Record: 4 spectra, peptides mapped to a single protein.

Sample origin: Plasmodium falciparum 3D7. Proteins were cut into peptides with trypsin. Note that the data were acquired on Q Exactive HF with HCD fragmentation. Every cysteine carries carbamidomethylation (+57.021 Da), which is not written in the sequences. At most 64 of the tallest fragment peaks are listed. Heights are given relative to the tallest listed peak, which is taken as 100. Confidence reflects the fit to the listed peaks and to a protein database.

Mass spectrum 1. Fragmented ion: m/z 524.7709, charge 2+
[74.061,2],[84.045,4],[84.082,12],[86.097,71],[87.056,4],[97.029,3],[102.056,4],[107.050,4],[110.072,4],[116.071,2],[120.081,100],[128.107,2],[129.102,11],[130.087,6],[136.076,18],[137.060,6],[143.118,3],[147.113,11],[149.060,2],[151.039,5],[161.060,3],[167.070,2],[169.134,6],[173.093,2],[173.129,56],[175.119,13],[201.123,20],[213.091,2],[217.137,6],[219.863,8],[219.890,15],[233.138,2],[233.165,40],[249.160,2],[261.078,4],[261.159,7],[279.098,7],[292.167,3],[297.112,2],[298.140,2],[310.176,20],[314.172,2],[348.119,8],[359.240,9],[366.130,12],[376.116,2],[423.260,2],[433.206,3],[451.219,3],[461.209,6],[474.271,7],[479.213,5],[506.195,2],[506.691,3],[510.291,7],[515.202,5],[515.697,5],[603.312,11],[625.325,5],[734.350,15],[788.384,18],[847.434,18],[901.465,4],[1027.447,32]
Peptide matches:
* FLYDSIYK (confident, 99%)
Fragment annotation:
ion	m/z
imm. K-NH3	84.08
imm. L/I	86.10
imm. F	120.08
y1-H2O	129.10
y1-NH3	130.09
imm. Y	136.08
y1	147.11
int SI-CO	173.13
int SI	201.12
a2	233.17
b2	261.16
int YD	279.10
y2-H2O	292.17
y2	310.18
int YDS-H2O	348.12
int YDS	366.13
y3	423.26
int LYDS	479.21
y4	510.29
y5	625.33
y6	788.38
y7	901.47

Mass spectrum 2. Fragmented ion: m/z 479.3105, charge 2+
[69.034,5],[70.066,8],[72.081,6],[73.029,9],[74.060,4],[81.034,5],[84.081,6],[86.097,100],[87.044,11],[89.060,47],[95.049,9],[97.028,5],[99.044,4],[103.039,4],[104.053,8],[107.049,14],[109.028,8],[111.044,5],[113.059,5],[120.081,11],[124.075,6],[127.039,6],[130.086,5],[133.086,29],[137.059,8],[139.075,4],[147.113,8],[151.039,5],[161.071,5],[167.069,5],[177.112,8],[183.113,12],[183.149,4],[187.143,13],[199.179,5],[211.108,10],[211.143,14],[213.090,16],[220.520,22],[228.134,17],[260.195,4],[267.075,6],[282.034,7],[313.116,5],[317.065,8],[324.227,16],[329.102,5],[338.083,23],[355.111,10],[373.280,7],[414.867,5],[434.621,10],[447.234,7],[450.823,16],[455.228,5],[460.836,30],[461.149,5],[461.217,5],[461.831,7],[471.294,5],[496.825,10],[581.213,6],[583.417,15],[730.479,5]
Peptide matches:
* LNFPLLIK (confident, 98%)
Fragment annotation:
ion	m/z
imm. P	70.07
imm. K-NH3	84.08
imm. L/I	86.10
imm. F	120.08
y1-NH3	130.09
y1	147.11
b2-NH3	211.11
b2	228.13
y2	260.20
int PLL	324.23
y3	373.28
b4-NH3	455.23
int FPLL	471.29
y5	583.42
y6	730.48

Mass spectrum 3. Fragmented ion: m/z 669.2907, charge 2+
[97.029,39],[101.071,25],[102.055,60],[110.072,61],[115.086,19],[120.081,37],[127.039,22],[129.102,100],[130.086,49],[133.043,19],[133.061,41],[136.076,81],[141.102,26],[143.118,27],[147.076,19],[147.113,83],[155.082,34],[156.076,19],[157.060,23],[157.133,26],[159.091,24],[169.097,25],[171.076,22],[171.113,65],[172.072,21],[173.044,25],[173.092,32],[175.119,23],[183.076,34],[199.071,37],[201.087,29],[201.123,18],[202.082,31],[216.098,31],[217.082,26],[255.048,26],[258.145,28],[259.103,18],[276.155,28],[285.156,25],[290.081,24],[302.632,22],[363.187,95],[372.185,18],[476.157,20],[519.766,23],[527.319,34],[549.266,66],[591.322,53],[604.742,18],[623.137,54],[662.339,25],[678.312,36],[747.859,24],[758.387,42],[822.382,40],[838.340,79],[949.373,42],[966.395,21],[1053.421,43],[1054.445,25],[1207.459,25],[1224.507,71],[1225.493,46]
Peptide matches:
* IGNSQCEWSEK (confident, 99%)
Fragment annotation:
ion	m/z
imm. Q	101.07
imm. E	102.06
y1-H2O	129.10
y1-NH3	130.09
imm. C(cam)	133.04
a2	143.12
y1	147.11
imm. W	159.09
b2	171.11
y2-H2O	258.15
int GNS	259.10
y2	276.16
b3	285.16
y3	363.19
b4	372.19
int CEW	476.16
y4	549.27
y5	678.31
y6	838.34
y7-NH3	949.37
y7	966.40
y8	1053.42
y10-NH3	1207.46

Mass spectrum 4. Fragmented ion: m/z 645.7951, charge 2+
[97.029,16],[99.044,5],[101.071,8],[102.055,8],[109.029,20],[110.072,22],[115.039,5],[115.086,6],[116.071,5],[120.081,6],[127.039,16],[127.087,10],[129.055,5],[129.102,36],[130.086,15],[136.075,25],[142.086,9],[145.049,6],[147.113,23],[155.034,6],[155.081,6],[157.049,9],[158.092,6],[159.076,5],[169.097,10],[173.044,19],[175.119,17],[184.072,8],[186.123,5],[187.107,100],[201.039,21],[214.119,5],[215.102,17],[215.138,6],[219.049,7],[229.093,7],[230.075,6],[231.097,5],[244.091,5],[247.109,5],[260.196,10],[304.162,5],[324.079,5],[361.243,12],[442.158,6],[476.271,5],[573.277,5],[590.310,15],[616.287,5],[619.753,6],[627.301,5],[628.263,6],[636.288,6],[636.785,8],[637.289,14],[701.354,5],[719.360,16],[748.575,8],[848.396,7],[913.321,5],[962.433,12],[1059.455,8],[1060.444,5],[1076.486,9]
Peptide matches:
* DVNNEENDTIK (confident, 99%)
Fragment annotation:
ion	m/z
imm. E	102.06
y1-H2O	129.10
y1-NH3	130.09
y1	147.11
int VN-CO	186.12
a2	187.11
int VN	214.12
b2	215.10
int TI	215.14
int NN	229.09
int ND	230.08
int NE	244.09
y2	260.20
y3	361.24
y4	476.27
y5-NH3	573.28
y5	590.31
precursor-H2O(2+)	636.79
y6-H2O	701.35
y6	719.36
y7	848.40
b8-NH3	913.32
y8	962.43
y9-NH3	1059.46
y9	1076.49

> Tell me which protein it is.
VPS13 domain-containing protein, putative (PF3D7_1346400, C0H5H6).